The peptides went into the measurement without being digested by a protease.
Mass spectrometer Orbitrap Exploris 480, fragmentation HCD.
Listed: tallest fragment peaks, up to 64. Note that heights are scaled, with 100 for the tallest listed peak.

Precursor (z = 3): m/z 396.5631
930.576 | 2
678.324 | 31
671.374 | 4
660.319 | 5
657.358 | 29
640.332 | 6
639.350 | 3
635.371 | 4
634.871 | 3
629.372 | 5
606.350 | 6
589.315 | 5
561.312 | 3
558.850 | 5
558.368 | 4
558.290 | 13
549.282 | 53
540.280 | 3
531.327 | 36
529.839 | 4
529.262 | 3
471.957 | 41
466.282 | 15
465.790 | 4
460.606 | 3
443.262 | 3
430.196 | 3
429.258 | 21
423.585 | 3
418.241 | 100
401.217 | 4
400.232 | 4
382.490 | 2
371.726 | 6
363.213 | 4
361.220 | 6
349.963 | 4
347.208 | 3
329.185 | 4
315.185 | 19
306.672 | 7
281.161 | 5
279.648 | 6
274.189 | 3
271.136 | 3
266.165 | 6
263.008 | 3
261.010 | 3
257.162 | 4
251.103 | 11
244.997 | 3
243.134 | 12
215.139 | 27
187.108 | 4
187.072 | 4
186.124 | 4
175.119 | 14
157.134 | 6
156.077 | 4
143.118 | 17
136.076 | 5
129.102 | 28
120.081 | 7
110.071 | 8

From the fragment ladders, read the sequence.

Charge 3+ and m/z 396.5631 put the neutral mass of the precursor at 1186.667 Da.

With water plus a proton (19.018) as the starting point, the y ladder from the C-terminus reads:
y1 175.119: +156.101 = R
y2 274.189: +99.070 = V
y3 361.220: +87.031 = S
y4 418.241: +57.021 = G
y5 531.327: +113.086 = L/I
Gap between the last y ion and the whole peptide (MH+): 656.35 = unidentified residues

b series, N-terminal end first, starting from the mass of a proton (1.007):
b 443.262: +442.255 = unidentified residues
b 558.290: +115.028 = D
b 657.358: +99.068 = V

Putting the steps together: [gap 442.255]DVLGSVR. This is not a full sequence. Leu and Ile weigh the same, so both are written L.

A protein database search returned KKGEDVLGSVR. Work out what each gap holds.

Gap 442.255 -> KKGE (442.254)
Peptide mass: 1186.667 Da (calculated).

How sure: near certain, 99%
What each peak is: 129.10: b2(2+); 175.12: y1; 186.12: int KG; 187.07: int GE; 187.11: int SV; 257.16: y2-NH3; 266.17: y5(2+); 271.14: b5-NH3(2+); 274.19: y2; 279.65: b5(2+); 329.19: b6(2+); 361.22: y3; 400.23: y4-H2O; 401.22: y4-NH3; 418.24: y4; 430.20: int KGED; 443.26: b4; 531.33: y5; 540.28: b5-H2O; 558.29: b5; 639.35: b6-H2O; 640.33: b6-NH3; 657.36: b6